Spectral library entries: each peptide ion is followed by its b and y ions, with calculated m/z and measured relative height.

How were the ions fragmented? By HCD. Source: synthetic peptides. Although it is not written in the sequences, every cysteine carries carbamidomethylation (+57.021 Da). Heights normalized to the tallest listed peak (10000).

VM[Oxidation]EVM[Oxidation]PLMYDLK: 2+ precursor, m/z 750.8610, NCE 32
147.1128 : 1400 = y1
247.1111 : 6001 = b2
260.1969 : 3000 = y2
375.2238 : 1500 = y3
376.1537 : 7798 = b3
440.2359 : 200 = y7++
475.2221 : 2100 = b4
513.7535 : 300 = y8++
538.2871 : 2600 = y4
622.2575 : 900 = b5
669.3276 : 2800 = y5
701.3268 : 500 = y11++
782.4117 : 600 = y6
832.3943 : 300 = b7
879.4645 : 10000 = y7
1026.4999 : 4199 = y8
1125.5682 : 1700 = y9
1254.6108 : 2700 = y10

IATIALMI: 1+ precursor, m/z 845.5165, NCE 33
185.1284 : 5161 = b2
263.1424 : 1936 = y2
286.1761 : 10000 = b3
399.2602 : 3333 = b4
470.2973 : 6558 = b5

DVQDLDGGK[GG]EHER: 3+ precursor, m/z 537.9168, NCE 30
175.1190 : 1500 = y1
215.1026 : 3201 = b2
221.1139 : 200 = y3++
304.1616 : 900 = y2
343.1612 : 900 = b3
406.7041 : 600 = y5++
435.2148 : 1300 = y6++
441.2205 : 1600 = y3
458.1881 : 500 = b4
463.7256 : 7002 = y7++
521.2390 : 6499 = y8++
521.7437 : 3101 = b9++
570.2631 : 1300 = y4
571.2722 : 300 = b5
577.7811 : 4600 = y9++
635.2946 : 10000 = y10++
699.3239 : 7100 = y11++
812.4009 : 600 = y5
869.4224 : 600 = y6
926.4438 : 2100 = y7
1041.4708 : 1899 = y8
1042.4800 : 900 = b9
1154.5549 : 400 = y9

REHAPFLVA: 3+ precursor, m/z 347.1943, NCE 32
189.1234 : 400 = y2
212.1086 : 500 = b3++
247.6271 : 2400 = b4++
286.1510 : 200 = b2
296.1535 : 4800 = b5++
369.6877 : 2300 = b6++
423.2099 : 1500 = b3
494.2470 : 10000 = b4
591.2997 : 200 = b5
738.3682 : 4500 = b6
851.4523 : 500 = b7

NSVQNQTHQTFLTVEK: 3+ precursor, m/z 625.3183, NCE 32
147.1128 : 5200 = y1
202.0822 : 10000 = b2
276.1554 : 7798 = y2
301.1506 : 5601 = b3
375.2238 : 4800 = y3
429.2092 : 600 = b4
476.2715 : 5801 = y4
551.7982 : 3000 = y9++
589.3555 : 2800 = y5
602.3220 : 2800 = y10++
666.3513 : 1000 = y11++
723.3728 : 8999 = y12++
736.4240 : 1801 = y6
750.3655 : 400 = b13++
787.4021 : 6201 = y13++
836.9363 : 5801 = y14++
880.4523 : 1400 = y15++
965.5302 : 4399 = y8
1102.5891 : 3799 = y9
1138.5236 : 400 = b10
1203.6368 : 2600 = y10
1331.6954 : 600 = y11
1445.7383 : 800 = y12

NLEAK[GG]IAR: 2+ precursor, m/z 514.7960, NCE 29
175.1190 : 1700 = y1
228.1343 : 3601 = b2
246.1561 : 1899 = y2
336.7112 : 200 = y5++
357.1768 : 2400 = b3
359.2401 : 2100 = y3
392.2216 : 1100 = b6++
401.2325 : 400 = y6++
428.2140 : 400 = b4
457.7745 : 3101 = y7++
601.3780 : 3000 = y4
670.3519 : 200 = b5
672.4152 : 7900 = y5
783.4359 : 800 = b6
801.4577 : 10000 = y6
854.4730 : 200 = b7
914.5418 : 600 = y7

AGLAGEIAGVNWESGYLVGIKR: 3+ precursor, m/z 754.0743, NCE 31
129.0659 : 900 = b2
175.1190 : 1801 = y1
242.1499 : 10000 = b3
303.2139 : 1300 = y2
313.1870 : 2300 = b4
370.2085 : 600 = b5
416.2980 : 400 = y3
473.3195 : 3899 = y4
496.7980 : 500 = y9++
499.2511 : 2400 = b6
572.3879 : 1801 = y5
612.3351 : 800 = b7
654.3589 : 1000 = y11++
683.3723 : 400 = b8
685.4719 : 1700 = y6
711.3804 : 3101 = y12++
740.3937 : 200 = b9
760.9146 : 1200 = y13++
789.4254 : 6499 = y14++
824.9439 : 9399 = y15++
839.4622 : 200 = b10
848.5353 : 800 = y7
881.4860 : 5298 = y16++
905.5567 : 2200 = y8
946.0073 : 1899 = y17++
953.5051 : 300 = b11
974.5180 : 8501 = y18++
992.5887 : 5698 = y9
1010.0366 : 5098 = y19++
1066.5786 : 200 = y20++
1095.0894 : 200 = y21++
1121.6313 : 3701 = y10
1139.5844 : 200 = b12
1307.7107 : 2300 = y11
1421.7535 : 3101 = y12
1520.8220 : 200 = y13
1577.8435 : 900 = y14
1648.8806 : 500 = y15

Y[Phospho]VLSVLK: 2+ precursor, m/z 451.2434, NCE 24
147.1128 : 1600 = y1
260.1969 : 1899 = y2
343.1053 : 3601 = b2
359.2653 : 800 = y3
446.2973 : 4800 = y4
456.1894 : 800 = b3
543.2214 : 400 = b4
559.3813 : 10000 = y5
642.2899 : 200 = b5
658.4498 : 900 = y6
755.3739 : 100 = b6